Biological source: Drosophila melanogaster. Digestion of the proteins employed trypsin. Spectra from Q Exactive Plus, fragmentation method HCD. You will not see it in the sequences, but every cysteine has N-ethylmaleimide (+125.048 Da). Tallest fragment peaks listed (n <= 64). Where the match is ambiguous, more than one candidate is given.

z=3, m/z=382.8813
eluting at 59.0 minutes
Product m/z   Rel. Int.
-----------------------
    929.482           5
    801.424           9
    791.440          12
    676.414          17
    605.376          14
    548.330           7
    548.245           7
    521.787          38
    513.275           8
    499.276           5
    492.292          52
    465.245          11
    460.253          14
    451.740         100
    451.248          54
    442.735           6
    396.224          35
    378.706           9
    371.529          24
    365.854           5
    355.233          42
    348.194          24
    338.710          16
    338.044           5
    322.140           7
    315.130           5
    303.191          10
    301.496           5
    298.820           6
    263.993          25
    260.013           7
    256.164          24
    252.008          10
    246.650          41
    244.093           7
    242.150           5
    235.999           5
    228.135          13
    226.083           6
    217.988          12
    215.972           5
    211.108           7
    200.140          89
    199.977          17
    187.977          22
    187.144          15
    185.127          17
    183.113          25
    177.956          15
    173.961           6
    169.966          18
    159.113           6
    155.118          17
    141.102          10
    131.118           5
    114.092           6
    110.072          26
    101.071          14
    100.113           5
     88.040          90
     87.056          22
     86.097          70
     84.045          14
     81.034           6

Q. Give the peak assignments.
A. [(84.045, "immonium Q-NH3"), (86.097, "immonium L/I"), (87.056, "a1"), (88.040, "immonium D"), (101.071, "immonium Q"), (110.072, "immonium H"), (185.127, "y1"), (200.140, "a2"), (211.108, "b2-NH3"), (228.135, "b2"), (242.150, "internal-LQ"), (244.093, "internal-QD"), (246.650, "y4²⁺"), (256.164, "y2"), (303.191, "y5²⁺"), (315.130, "internal-QDA"), (338.710, "y6²⁺"), (355.233, "y3"), (396.224, "y7²⁺"), (451.248, "y8-H2O²⁺"), (451.740, "y8-NH3²⁺"), (460.253, "y8²⁺"), (492.292, "y4"), (605.376, "y5"), (676.414, "y6"), (791.440, "y7")]

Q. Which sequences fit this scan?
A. NLQDALHVAR[+10.0083] 99%

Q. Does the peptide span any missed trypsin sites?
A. None.

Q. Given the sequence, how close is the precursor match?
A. The expected m/z is 382.8800, making the error +3.5 ppm.

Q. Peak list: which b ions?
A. b2.